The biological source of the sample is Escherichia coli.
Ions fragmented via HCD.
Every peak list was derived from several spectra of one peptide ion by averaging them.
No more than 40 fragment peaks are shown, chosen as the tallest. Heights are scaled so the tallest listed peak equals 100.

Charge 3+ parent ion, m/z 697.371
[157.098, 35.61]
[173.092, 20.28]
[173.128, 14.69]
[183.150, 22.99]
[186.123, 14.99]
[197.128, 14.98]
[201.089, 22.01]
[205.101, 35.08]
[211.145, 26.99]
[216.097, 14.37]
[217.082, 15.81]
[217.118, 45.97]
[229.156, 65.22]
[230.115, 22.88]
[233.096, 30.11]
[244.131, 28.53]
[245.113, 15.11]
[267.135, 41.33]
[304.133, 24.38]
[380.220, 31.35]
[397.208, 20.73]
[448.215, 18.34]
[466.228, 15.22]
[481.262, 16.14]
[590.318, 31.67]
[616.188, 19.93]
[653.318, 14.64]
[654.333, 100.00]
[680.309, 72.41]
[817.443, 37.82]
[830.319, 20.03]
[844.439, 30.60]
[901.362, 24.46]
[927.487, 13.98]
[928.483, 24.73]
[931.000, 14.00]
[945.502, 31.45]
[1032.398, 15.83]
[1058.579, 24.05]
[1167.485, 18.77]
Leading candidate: EALTSISQTTLQNLSNLEK, probability 0.90
Calculated monoisotopic mass: 2089.0903 Da; Backbone bonds with an ion: 5 of 18; Residues whose order the peaks leave open: E1-A2, L3-T10, N13-L14, S15-K19
Peak annotations: 590.318 [y5], 817.443 [y7], 945.502 [y8], 1058.579 [y9], 201.089 [b2], 186.123 [y3-H2O(2+)], 927.487 [y8-H2O], 928.483 [y8-NH3], 397.208 [b4-H2O], 173.092 [a2]